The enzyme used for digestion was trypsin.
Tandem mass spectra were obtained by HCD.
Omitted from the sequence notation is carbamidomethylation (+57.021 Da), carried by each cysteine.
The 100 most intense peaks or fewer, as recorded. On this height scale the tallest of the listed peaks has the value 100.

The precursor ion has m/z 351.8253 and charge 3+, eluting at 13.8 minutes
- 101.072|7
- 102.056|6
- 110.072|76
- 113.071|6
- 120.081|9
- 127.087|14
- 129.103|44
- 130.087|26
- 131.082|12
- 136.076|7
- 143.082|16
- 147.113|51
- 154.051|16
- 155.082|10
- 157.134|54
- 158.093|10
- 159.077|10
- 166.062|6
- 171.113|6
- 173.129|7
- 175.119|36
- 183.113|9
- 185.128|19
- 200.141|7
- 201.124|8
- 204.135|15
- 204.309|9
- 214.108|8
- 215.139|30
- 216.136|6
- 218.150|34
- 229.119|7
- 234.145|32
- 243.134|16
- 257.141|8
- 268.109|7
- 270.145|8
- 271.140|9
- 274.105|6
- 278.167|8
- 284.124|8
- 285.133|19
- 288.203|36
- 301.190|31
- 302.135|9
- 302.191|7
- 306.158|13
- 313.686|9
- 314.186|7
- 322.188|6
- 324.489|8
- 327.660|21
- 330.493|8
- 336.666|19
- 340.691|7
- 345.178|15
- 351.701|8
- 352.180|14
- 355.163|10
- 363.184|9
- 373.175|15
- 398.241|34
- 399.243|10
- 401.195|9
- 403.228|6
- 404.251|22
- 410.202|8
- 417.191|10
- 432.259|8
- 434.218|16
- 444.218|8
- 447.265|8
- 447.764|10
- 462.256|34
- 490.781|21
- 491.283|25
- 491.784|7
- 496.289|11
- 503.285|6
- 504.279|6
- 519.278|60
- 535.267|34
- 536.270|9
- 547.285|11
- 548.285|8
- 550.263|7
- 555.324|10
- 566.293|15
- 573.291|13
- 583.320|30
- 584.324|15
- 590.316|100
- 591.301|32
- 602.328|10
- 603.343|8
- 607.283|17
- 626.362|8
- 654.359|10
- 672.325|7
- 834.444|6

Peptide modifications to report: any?
Yes, the peptide is modified: oxidation on M2.

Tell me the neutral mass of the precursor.
That works out to 1052.454 Da: (m/z − 1.00728) × 3.

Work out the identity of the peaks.
H immonium at 110.07 | y1 at 175.12 | y4 at 535.27 | y5-H2O++ at 327.66 | y5++ at 336.67 | y3 at 434.22 | y2 at 306.16 | y1-NH3 at 158.09 | y3-NH3 at 417.19 | F immonium at 120.08 | y6-H2O++ at 401.20 | y4 isotope at 536.27 | precursor-CH4SO+++ at 330.49 | y6++ at 410.20 | y5 at 672.33 | Q immonium at 101.07

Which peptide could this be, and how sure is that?
* SM[+15.9949]FHTQMR 99%
Apparently also in the isolation window: ASERPLPPGK (3+), giving y1 at 147.11 | b2 at 159.08 | y2 at 204.14 | y3 at 301.19 | y4 at 398.24 | b4 at 444.22 | b6 at 654.36